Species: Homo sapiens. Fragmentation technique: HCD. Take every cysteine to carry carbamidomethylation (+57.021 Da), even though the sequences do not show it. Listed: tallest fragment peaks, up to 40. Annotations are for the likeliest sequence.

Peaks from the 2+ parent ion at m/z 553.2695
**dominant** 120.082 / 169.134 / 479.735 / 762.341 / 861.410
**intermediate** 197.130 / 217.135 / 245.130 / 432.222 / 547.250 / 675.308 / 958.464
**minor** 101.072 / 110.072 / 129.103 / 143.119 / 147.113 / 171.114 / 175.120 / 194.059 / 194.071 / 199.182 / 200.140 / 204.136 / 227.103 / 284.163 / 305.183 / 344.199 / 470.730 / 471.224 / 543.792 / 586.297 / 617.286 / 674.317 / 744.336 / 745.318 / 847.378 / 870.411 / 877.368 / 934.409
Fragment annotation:
762.341  y6
479.735  y8^2
861.410  y7
169.134  internal-PV-CO
120.082  immonium F
245.130  b2
217.135  a2
958.464  y8
197.130  internal-PV
432.222  y3
675.308  y5
547.250  y4
175.120  y1
470.730  y8-H2O^2
284.163  internal-PVS
344.199  b3
745.318  y6-NH3
101.072  immonium Q
744.336  y6-H2O
471.224  y8-NH3^2
674.317  b6
Proposed peptide: FPVSQDQER (99%)
PTMs: none; Elemental formula: C47H72N14O17; Theoretical neutral mass: 1104.5200 Da; Mass error: +4.0 ppm; Intensity explained: 89%; Cleavages seen: 7 of 8; Residues whose order the peaks leave open: Q7-E8